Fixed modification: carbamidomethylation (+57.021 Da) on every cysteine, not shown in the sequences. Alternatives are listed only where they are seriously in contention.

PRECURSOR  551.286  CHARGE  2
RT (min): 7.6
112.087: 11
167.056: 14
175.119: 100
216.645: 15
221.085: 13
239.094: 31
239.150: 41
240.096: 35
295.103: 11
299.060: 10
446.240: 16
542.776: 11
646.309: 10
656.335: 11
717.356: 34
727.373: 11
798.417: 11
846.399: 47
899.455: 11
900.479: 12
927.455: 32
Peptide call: VREAAEAAER
ID confidence: 99%
Other contenders: none
Modifications: none; Formula: C44H76N16O17; Calculated monoisotopic mass: 1100.5574 Da; Share of listed intensity explained: 71%; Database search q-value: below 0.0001; Species: Frankia alni
Fragment assignments: 112.087 imm. R-NH3, 175.119 y1, 239.150 b2-NH3, 446.240 y4, 542.776 precursor-NH3++, 646.309 y6, 656.335 b6, 717.356 y7, 727.373 b7, 798.417 b8, 846.399 y8, 899.455 a9, 927.455 b9

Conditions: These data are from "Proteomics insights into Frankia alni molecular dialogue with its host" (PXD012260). The biological material was derived from Frankia alni ACN14a. Recorded for this sample: strain: ACN14a. The enzyme used for digestion was trypsin. Instrument: Q Exactive.